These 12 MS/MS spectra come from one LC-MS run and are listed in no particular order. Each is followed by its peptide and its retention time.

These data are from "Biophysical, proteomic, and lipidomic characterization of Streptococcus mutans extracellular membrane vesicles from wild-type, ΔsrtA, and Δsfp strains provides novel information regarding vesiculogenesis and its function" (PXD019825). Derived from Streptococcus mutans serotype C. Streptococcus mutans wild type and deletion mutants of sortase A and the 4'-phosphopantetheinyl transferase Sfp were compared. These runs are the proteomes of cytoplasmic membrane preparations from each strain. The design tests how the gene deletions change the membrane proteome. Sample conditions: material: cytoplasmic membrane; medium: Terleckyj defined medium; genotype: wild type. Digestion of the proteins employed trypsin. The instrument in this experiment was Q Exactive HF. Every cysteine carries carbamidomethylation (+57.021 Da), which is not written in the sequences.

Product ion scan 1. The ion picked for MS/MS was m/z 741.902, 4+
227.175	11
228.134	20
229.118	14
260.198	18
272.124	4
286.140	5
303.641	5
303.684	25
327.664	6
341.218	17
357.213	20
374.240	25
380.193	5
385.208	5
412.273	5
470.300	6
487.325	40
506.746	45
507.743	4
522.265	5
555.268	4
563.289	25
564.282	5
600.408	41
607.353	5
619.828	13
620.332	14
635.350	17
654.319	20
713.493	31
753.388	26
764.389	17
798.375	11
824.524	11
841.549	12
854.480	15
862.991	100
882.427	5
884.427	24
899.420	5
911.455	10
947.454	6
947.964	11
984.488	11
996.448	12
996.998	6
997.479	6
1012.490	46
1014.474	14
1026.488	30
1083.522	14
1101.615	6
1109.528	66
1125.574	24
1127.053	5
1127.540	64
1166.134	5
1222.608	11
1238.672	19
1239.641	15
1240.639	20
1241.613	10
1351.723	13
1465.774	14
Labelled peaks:
| m/z | ion |
|---|---|
| 260.20 | y(2) |
| 374.24 | y(3) |
| 487.33 | y(4) |
| 600.41 | y(5) |
| 713.49 | y(6) |
| 841.55 | y(7) |
| 862.99 | y(15)^2 |
| 229.12 | b(2) |
| 286.14 | b(3) |
| 385.21 | b(4) |
| 635.35 | b(6) |
| 764.39 | b(7) |
| 911.46 | b(8) |
| 1026.49 | b(9) |
| 1127.54 | b(10) |
| 997.00 | b(18)^2 |
| 1239.64 | b(22)^2 |
| 357.21 | y(3)-NH3 |
| 470.30 | y(4)-NH3 |
| 824.52 | y(7)-NH3 |
| 854.48 | y(15)-NH3^2 |
| 1109.53 | b(10)-H2O |
| 555.27 | b(10)-H2O^2 |
| 1222.61 | b(11)-H2O |
| 607.35 | a(6) |
| 227.18 | internal II |
| 228.13 | internal LN |
| 272.12 | internal DGV |
| 341.22 | internal ILN |
| 380.19 | internal LHE |
| 654.32 | internal PGVRED |
Sequence: IDGVLHEFDTIPGVREDVMQIILNIK
Chance of being right: 0.99
Runners-up: none in contention
RT: 137.6 min

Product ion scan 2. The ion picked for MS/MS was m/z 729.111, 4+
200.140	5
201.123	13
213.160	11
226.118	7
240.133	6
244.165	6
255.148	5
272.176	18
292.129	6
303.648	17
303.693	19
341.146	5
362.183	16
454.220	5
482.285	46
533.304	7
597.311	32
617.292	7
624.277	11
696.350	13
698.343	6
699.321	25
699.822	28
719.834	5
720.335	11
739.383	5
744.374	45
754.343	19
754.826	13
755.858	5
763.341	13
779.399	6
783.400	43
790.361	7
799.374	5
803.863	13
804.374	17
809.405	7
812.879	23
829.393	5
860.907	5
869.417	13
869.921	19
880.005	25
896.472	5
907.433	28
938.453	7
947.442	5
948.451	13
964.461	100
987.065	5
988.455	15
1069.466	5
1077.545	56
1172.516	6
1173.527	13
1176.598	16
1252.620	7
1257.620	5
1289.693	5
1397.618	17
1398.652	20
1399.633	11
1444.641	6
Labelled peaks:
| m/z | ion |
|---|---|
| 482.29 | y(4) |
| 597.31 | y(5) |
| 744.37 | y(6) |
| 907.43 | y(7) |
| 454.22 | y(7)^2 |
| 964.46 | y(8) |
| 1077.55 | y(9) |
| 1176.60 | y(10) |
| 1289.69 | y(11) |
| 809.41 | b(7) |
| 938.45 | b(8) |
| 719.83 | b(12)^2 |
| 763.34 | b(13)^2 |
| 812.88 | b(14)^2 |
| 869.42 | b(15)^2 |
| 947.44 | y(8)-NH3 |
| 754.34 | b(13)-H2O^2 |
| 754.83 | b(13)-NH3^2 |
| 803.86 | b(14)-H2O^2 |
| 804.37 | b(14)-NH3^2 |
| 860.91 | b(15)-NH3^2 |
| 201.12 | a(2) |
| 213.16 | internal VL |
| 869.92 | b(15)^2 13C |
Sequence: IDSHKDIEQQEDSVLVLGYFDGLHR
Chance of being right: 0.90
Runners-up: none in contention
RT: 87.5 min

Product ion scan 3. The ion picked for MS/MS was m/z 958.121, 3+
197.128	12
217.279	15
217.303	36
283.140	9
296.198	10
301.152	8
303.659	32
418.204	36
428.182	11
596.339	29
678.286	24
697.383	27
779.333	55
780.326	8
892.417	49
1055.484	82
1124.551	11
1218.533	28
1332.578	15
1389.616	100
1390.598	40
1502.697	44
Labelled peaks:
| m/z | ion |
|---|---|
| 418.20 | y(4) |
| 678.29 | y(6) |
| 779.33 | y(7) |
| 892.42 | y(8) |
| 1055.48 | y(9) |
| 1218.53 | y(10) |
| 1332.58 | y(11) |
| 1389.62 | y(12) |
| 1502.70 | y(13) |
| 301.15 | b(3) |
| 596.34 | b(6) |
| 697.38 | b(7) |
| 1124.55 | b(11) |
| 283.14 | b(3)-H2O |
| 197.13 | internal PV |
| 296.20 | internal PVV |
Sequence: DGKPVVTPSQDM(ox)VLGNYYLTMEGADR
Chance of being right: 0.99
Runners-up: none in contention
RT: 87.8 min

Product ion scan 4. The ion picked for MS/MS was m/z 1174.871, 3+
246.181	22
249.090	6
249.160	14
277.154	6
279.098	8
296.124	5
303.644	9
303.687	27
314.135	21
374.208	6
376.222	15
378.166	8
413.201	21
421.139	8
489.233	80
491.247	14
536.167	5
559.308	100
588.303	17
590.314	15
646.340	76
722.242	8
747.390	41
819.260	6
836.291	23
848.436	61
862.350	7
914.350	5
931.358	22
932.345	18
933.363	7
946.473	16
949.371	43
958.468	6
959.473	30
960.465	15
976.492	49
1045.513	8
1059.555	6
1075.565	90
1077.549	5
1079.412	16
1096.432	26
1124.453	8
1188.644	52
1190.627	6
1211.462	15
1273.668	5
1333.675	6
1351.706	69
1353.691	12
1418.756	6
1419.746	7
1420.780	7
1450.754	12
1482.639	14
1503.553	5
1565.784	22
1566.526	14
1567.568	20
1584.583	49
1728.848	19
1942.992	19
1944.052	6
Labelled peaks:
| m/z | ion |
|---|---|
| 246.18 | y(2) |
| 559.31 | y(5) |
| 646.34 | y(6) |
| 747.39 | y(7) |
| 848.44 | y(8) |
| 976.49 | y(9) |
| 1075.57 | y(10) |
| 1188.64 | y(11) |
| 1351.71 | y(12) |
| 1450.75 | y(13) |
| 1565.78 | y(14) |
| 1728.85 | y(15) |
| 249.09 | b(2) |
| 421.14 | b(4) |
| 536.17 | b(5) |
| 722.24 | b(6) |
| 836.29 | b(7) |
| 949.37 | b(8) |
| 1096.43 | b(9) |
| 1211.46 | b(10) |
| 1584.58 | b(14) |
| 958.47 | y(9)-H2O |
| 959.47 | y(9)-NH3 |
| 819.26 | b(7)-NH3 |
| 931.36 | b(8)-H2O |
| 932.35 | b(8)-NH3 |
| 1079.41 | b(9)-NH3 |
| 1567.57 | b(14)-NH3 |
| 249.16 | internal LY-CO |
| 277.15 | internal LY |
| 279.10 | internal YD |
| 296.12 | internal PSE-H2O |
| 314.14 | internal PSE |
| 374.21 | internal PLY |
| 376.22 | internal VYI |
| 378.17 | internal YDV |
| 413.20 | internal PSEV |
| 489.23 | internal PLYD |
| 491.25 | internal LYDV |
| 588.30 | internal PLYDV |
Sequence: TM(ox)GDDWNLFDGDSNPLYDVYIVQTTSPSEVK
Chance of being right: 0.99
Runners-up: none in contention
RT: 137.4 min

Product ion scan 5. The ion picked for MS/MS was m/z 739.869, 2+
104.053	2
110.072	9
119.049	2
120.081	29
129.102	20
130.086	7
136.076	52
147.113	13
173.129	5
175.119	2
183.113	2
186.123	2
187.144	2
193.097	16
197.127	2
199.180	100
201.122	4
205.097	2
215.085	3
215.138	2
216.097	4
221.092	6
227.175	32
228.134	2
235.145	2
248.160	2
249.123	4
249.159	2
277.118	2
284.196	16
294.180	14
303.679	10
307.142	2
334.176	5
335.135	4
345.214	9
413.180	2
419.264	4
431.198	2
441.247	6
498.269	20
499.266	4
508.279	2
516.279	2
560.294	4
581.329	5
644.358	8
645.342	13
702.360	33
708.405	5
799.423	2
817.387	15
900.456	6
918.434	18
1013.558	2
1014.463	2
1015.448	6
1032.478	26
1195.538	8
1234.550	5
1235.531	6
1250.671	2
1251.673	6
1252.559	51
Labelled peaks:
| m/z | ion |
|---|---|
| 147.11 | y(1) |
| 294.18 | y(2) |
| 441.25 | y(3) |
| 498.27 | y(4) |
| 645.34 | y(5) |
| 702.36 | y(6) |
| 817.39 | y(7) |
| 918.43 | y(8) |
| 1032.48 | y(9) |
| 1195.54 | y(10) |
| 1252.56 | y(11) |
| 227.18 | b(2) |
| 284.20 | b(3) |
| 129.10 | y(1)-H2O |
| 130.09 | y(1)-NH3 |
| 1014.46 | y(9)-H2O |
| 1015.45 | y(9)-NH3 |
| 1234.55 | y(11)-H2O |
| 1235.53 | y(11)-NH3 |
| 199.18 | a(2) |
| 193.10 | internal GY-CO |
| 205.10 | internal GF |
| 216.10 | internal NT |
| 221.09 | internal GY |
| 335.14 | internal GYN |
| 120.08 | imm. F |
| 136.08 | imm. Y |
Sequence: LIGYNTDGFGFFK
Chance of being right: 0.99
Runners-up: none in contention
Probably mixed in: LGYVSLEFAQQSNDDYLLTYKYPTK (4+), giving y(2) 248.16, b(3) 334.18, y(3) 345.21, y(4) 508.28, y(8) 1013.56
RT: 101.0 min

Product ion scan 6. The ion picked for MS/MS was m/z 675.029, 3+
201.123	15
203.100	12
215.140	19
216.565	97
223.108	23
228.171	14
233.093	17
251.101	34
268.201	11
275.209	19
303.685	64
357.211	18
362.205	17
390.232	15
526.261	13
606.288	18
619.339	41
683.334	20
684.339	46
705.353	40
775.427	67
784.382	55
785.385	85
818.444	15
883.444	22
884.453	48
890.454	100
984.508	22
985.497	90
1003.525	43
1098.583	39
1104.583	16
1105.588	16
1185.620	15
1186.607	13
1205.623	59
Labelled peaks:
| m/z | ion |
|---|---|
| 275.21 | y(2) |
| 390.23 | y(3) |
| 619.34 | y(5) |
| 775.43 | y(7) |
| 890.45 | y(8) |
| 1104.58 | y(10) |
| 1205.62 | y(11) |
| 228.17 | b(2) |
| 357.21 | b(3) |
| 705.35 | b(7) |
| 818.44 | b(8) |
| 362.21 | internal FIT |
| 1105.59 | y(10) 13C |
Sequence: VKESGGFITTIDGVTQDKK
Chance of being right: 0.99
Runners-up: none in contention
RT: 47.1 min

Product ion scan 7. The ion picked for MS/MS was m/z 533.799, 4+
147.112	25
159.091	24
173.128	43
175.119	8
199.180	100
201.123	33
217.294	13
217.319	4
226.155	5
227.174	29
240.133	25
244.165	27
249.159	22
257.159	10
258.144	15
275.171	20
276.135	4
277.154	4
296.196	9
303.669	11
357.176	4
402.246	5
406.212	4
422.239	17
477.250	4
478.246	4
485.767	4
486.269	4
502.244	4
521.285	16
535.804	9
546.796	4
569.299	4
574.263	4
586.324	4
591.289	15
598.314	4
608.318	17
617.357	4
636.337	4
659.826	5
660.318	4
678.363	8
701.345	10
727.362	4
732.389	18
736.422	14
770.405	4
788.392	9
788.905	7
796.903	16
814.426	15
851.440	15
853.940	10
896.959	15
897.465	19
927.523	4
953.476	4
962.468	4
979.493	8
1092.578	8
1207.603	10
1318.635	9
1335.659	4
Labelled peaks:
| m/z | ion |
|---|---|
| 147.11 | y(1) |
| 275.17 | y(2) |
| 422.24 | y(3) |
| 608.32 | y(4) |
| 736.42 | y(5) |
| 851.44 | y(6) |
| 979.49 | y(7) |
| 1092.58 | y(8) |
| 546.80 | y(8)^2 |
| 1207.60 | y(9) |
| 1335.66 | y(10) |
| 732.39 | y(11)^2 |
| 796.90 | y(12)^2 |
| 569.30 | y(13)^3 |
| 896.96 | y(14)^2 |
| 598.31 | y(14)^3 |
| 227.17 | b(2) |
| 257.16 | y(2)-H2O |
| 258.14 | y(2)-NH3 |
| 591.29 | y(4)-NH3 |
| 962.47 | y(7)-NH3 |
| 1318.64 | y(10)-NH3 |
| 659.83 | y(10)-NH3^2 |
| 788.39 | y(12)-NH3^2 |
| 199.18 | a(2) |
| 173.13 | internal LS-CO |
| 201.12 | internal LS |
| 276.14 | internal FQ |
| 357.18 | internal QDL |
| 159.09 | imm. W |
| 897.47 | y(14)^2 13C |
Sequence: LLLSIEKQDLQDKWFQK
Chance of being right: 0.99
Runners-up: none in contention
RT: 78.5 min

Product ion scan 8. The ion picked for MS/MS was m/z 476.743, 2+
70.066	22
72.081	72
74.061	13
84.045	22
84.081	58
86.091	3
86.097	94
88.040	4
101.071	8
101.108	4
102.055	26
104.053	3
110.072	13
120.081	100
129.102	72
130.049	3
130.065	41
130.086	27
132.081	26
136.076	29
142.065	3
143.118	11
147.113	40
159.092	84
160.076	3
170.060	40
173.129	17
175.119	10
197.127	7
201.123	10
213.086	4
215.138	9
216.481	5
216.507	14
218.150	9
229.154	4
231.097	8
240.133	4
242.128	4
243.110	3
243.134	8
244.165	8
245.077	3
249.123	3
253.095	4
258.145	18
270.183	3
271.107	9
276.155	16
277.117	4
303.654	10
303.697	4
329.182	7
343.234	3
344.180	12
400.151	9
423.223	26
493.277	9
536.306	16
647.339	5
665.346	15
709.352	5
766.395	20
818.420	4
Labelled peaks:
| m/z | ion |
|---|---|
| 147.11 | y(1) |
| 276.16 | y(2) |
| 423.22 | y(3) |
| 536.31 | y(4) |
| 665.35 | y(5) |
| 766.40 | y(6) |
| 129.10 | y(1)-H2O |
| 130.09 | y(1)-NH3 |
| 258.15 | y(2)-H2O |
| 647.34 | y(5)-H2O |
| 213.09 | internal TE-H2O |
| 215.14 | internal EL-CO |
| 231.10 | internal TE |
| 243.13 | internal EL |
| 249.12 | internal FE-CO |
| 277.12 | internal FE |
| 344.18 | internal TEL |
| 74.06 | imm. T |
| 84.05 | imm. E-H2O |
| 84.08 | imm. K-NH3 |
| 86.10 | imm. L/I |
| 101.11 | imm. K |
| 102.06 | imm. E |
| 120.08 | imm. F |
| 159.09 | imm. W |
Sequence: WTELFEK
Chance of being right: 0.99
Runners-up: none in contention
RT: 56.9 min

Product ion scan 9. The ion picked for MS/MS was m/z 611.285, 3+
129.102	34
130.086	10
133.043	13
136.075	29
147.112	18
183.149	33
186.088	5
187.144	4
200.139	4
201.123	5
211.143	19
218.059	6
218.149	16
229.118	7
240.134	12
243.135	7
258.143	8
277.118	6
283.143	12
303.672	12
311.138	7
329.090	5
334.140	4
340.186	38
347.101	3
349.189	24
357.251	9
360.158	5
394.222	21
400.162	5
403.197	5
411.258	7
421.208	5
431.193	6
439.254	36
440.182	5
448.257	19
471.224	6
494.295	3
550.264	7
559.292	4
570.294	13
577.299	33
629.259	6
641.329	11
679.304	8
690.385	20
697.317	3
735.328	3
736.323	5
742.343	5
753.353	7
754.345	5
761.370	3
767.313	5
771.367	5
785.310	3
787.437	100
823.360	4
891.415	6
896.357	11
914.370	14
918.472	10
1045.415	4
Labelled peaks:
| m/z | ion |
|---|---|
| 147.11 | y(1) |
| 218.15 | y(2) |
| 349.19 | y(3) |
| 448.26 | y(4) |
| 577.30 | y(5) |
| 690.39 | y(6) |
| 787.44 | y(7) |
| 394.22 | y(7)^2 |
| 918.47 | y(8) |
| 258.14 | b(2) |
| 421.21 | b(3) |
| 697.32 | b(5) |
| 754.35 | b(6) |
| 914.37 | b(7) |
| 1045.42 | b(8) |
| 129.10 | y(1)-H2O |
| 130.09 | y(1)-NH3 |
| 200.14 | y(2)-H2O |
| 201.12 | y(2)-NH3 |
| 559.29 | y(5)-H2O |
| 240.13 | b(2)-H2O |
| 403.20 | b(3)-H2O |
| 550.26 | b(4)-H2O |
| 679.30 | b(5)-H2O |
| 736.32 | b(6)-H2O |
| 896.36 | b(7)-H2O |
| 183.15 | internal PI-CO |
| 211.14 | internal PI |
| 218.06 | internal GC |
| 229.12 | internal EV |
| 243.14 | internal IE |
| 277.12 | internal FE |
| 283.14 | internal YF-CO |
| 311.14 | internal YF |
| 329.09 | internal EGC-H2O |
| 334.14 | internal FEG |
| 340.19 | internal PIE |
| 347.10 | internal EGC |
| 360.16 | internal EVM |
| 431.19 | internal EVMA |
| 439.25 | internal PIEV |
| 440.18 | internal YFE |
| 471.22 | internal MPIE |
| 570.29 | internal PIEVM |
| 641.33 | internal PIEVMA |
| 133.04 | imm. C(cam) |
| 136.08 | imm. Y |
Sequence: EKYFEGCMPIEVMAK
Chance of being right: 0.99
Runners-up: none in contention
RT: 72.2 min

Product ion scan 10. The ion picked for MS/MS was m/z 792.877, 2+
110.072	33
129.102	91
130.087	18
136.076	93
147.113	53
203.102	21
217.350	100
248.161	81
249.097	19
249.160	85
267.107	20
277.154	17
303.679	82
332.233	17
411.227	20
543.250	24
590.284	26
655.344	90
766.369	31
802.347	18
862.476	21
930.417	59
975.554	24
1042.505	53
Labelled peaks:
| m/z | ion |
|---|---|
| 147.11 | y(1) |
| 248.16 | y(2) |
| 411.23 | y(3) |
| 655.34 | y(5) |
| 1042.51 | y(8) |
| 590.28 | y(9)^2 |
| 277.15 | b(2) |
| 543.25 | b(4) |
| 802.35 | b(6) |
| 930.42 | b(7) |
| 129.10 | y(1)-H2O |
| 130.09 | y(1)-NH3 |
| 766.37 | y(6)-NH3 |
| 249.16 | a(2) |
| 249.10 | internal EH-H2O |
| 267.11 | internal EH |
| 110.07 | imm. H |
| 136.08 | imm. Y |
Sequence: YLEHMQQPFYTK
Chance of being right: 0.99
Runners-up: none in contention
RT: 48.3 min

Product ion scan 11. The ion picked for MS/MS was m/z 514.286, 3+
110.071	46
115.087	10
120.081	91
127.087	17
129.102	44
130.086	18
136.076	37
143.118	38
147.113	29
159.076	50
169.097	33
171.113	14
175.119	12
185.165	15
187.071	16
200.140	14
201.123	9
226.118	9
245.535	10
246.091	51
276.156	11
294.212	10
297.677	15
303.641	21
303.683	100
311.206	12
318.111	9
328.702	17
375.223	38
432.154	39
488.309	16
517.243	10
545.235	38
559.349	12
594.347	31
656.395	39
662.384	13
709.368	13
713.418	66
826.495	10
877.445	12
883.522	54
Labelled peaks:
| m/z | ion |
|---|---|
| 147.11 | y(1) |
| 276.16 | y(2) |
| 375.22 | y(3) |
| 488.31 | y(4) |
| 559.35 | y(5) |
| 656.40 | y(6) |
| 328.70 | y(6)^2 |
| 713.42 | y(7) |
| 826.50 | y(8) |
| 883.52 | y(9) |
| 187.07 | b(2) |
| 318.11 | b(3) |
| 432.15 | b(4) |
| 545.24 | b(5) |
| 129.10 | y(1)-H2O |
| 130.09 | y(1)-NH3 |
| 159.08 | a(2) |
| 517.24 | a(5) |
| 143.12 | internal IG-CO |
| 169.10 | internal PA |
| 171.11 | internal IG |
| 226.12 | internal GPA |
| 246.09 | internal MN |
Sequence: DAMNIIGLGPAIVEK
Chance of being right: 0.99
Runners-up: none in contention
RT: 101.3 min

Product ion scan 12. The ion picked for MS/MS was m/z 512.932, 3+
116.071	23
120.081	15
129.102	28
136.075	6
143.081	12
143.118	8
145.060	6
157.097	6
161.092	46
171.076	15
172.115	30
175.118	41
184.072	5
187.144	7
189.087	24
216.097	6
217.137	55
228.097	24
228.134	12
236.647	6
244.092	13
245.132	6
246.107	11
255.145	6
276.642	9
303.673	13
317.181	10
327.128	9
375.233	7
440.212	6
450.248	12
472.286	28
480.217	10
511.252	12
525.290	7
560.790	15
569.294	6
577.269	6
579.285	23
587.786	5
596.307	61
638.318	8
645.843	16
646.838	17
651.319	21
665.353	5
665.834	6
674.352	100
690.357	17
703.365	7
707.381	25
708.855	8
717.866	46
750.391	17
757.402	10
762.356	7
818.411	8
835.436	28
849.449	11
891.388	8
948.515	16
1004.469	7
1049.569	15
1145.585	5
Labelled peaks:
| m/z | ion |
|---|---|
| 175.12 | y(1) |
| 450.25 | y(3) |
| 579.29 | y(4) |
| 707.38 | y(5) |
| 835.44 | y(6) |
| 948.52 | y(7) |
| 1049.57 | y(8) |
| 525.29 | y(8)^2 |
| 646.84 | y(10)^2 |
| 703.37 | y(11)^2 |
| 245.13 | b(2) |
| 690.36 | y(5)-NH3 |
| 818.41 | y(6)-NH3 |
| 638.32 | y(10)-NH3^2 |
| 217.14 | a(2) |
| 120.08 | imm. F |
Sequence: MLNETIQKEFQR
Chance of being right: 0.99
Runners-up: none in contention
RT: 48.4 min